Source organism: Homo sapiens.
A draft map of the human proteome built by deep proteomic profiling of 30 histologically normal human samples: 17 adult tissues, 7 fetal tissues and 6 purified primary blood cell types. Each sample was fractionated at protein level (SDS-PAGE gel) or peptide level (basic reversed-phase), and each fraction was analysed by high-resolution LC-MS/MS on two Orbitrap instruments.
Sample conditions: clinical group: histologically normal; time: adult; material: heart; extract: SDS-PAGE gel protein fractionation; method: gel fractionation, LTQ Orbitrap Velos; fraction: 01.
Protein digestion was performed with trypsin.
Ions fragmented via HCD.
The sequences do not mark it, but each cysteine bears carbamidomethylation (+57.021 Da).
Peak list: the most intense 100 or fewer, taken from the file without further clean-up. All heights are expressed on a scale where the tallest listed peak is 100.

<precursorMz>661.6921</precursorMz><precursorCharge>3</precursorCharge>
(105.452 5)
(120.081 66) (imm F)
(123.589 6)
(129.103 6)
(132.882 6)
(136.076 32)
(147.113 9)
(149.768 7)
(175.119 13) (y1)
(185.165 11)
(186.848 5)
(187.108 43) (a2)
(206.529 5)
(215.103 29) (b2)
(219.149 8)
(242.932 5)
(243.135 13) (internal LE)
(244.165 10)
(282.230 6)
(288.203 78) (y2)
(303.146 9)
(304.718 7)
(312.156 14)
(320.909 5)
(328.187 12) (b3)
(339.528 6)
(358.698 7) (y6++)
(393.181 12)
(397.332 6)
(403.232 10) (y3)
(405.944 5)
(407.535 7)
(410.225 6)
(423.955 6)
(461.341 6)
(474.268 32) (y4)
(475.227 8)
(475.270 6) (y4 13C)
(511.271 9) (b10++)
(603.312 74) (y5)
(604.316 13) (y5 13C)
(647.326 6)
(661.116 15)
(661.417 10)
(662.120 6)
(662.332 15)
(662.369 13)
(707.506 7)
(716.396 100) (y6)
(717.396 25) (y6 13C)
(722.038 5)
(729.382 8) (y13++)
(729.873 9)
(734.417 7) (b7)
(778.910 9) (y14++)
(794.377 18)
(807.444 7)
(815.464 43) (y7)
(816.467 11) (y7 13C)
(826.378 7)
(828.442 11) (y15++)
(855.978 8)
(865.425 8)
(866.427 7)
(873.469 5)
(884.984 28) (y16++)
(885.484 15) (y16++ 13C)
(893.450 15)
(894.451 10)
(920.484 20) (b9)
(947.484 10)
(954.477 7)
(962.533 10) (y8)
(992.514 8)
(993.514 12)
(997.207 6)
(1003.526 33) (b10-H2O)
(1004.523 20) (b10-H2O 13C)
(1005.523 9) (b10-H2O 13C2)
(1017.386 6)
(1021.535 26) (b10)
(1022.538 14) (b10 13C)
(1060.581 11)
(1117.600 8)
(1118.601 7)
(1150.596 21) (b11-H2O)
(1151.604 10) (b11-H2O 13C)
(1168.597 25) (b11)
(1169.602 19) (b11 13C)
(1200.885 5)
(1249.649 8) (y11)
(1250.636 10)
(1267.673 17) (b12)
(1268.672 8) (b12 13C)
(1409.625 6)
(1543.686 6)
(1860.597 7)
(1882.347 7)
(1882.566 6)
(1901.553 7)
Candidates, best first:
* DVIVVHAGETFVLEADIR: 0.99
Modified residues: none
Formula: C89H143N23O28
Calculated monoisotopic mass: 1982.0473 Da
Precursor error: +3.6 ppm
Matched intensity: 63%
Backbone bonds with an ion: 14 of 17
Taxon: Homo sapiens
Precursor neutral mass: 1982.054 Da